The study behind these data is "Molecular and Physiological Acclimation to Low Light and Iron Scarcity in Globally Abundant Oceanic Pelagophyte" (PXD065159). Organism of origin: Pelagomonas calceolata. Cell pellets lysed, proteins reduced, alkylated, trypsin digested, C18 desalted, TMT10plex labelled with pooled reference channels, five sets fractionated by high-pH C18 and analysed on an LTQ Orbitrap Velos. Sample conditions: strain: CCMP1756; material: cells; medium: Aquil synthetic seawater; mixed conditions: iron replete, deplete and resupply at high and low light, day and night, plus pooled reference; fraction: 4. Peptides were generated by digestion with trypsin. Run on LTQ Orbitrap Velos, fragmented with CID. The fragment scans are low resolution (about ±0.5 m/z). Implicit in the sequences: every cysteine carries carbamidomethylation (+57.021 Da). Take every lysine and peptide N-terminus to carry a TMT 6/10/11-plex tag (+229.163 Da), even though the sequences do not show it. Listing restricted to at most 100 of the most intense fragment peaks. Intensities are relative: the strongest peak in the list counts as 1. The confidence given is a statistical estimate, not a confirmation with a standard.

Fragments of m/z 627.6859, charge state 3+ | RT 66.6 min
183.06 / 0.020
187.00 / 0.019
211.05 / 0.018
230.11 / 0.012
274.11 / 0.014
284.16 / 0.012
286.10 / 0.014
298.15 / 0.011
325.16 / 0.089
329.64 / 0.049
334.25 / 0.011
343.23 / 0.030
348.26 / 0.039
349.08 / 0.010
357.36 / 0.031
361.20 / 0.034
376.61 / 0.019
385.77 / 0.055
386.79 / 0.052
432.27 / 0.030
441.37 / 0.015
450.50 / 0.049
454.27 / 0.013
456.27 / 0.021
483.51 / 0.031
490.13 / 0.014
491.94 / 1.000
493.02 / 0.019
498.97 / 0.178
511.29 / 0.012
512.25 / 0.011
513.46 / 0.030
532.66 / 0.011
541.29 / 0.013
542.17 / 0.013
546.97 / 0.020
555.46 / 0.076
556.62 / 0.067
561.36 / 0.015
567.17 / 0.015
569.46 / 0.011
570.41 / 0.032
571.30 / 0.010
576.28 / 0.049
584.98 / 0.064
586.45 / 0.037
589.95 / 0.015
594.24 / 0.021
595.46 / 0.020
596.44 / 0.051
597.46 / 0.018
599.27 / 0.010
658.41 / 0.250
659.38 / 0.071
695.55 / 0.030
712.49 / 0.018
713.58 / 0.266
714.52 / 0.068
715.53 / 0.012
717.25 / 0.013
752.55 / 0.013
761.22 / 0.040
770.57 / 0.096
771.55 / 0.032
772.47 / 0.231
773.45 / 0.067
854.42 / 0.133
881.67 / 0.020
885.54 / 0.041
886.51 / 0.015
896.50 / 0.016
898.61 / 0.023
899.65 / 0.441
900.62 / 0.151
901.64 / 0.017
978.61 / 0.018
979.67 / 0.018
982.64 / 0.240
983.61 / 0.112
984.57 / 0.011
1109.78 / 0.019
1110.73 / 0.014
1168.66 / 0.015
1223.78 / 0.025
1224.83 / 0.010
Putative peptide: ILGTVGEPINPEAWR (99%)
Monoisotopic mass: 1880.0359 Da | Error: -0.0 ppm | Matched intensity: 75% | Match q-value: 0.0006 | Protein match: Acetyl-coenzyme A synthetase (PCAL00307_LOCUS9557, A0A7S4E786) | Position in protein: 381-395 | Species: Pelagomonas calceolata | Observed mass: 1880.036 Da | Order not fixed by the main ion series: I1-L2, T4-V5, P11-E12
Identified fragments:
- 361.20: y2
- 432.27: y3
- 658.41: y5
- 772.47: y6
- 885.54: y7
- 982.64: y8
- 491.94: y8++
- 584.98: y10++
- 456.27: b2
- 513.46: b3
- 770.57: b6
- 899.65: b7
- 450.50: b7++
- 498.97: b8++
- 555.46: b9++
- 1223.78: b10
- 854.42: b14++
- 596.44: b4-H2O
- 695.55: b5-H2O
- 586.45: a4
- 713.58: b5 or y13++
- 597.46: b4-H2O isotope
- 659.38: y5 isotope
- 771.55: b6 isotope
- 773.45: y6 isotope
- 886.51: y7 isotope
- 900.62: b7 isotope
- 983.61: y8 isotope
- 1224.83: b10 isotope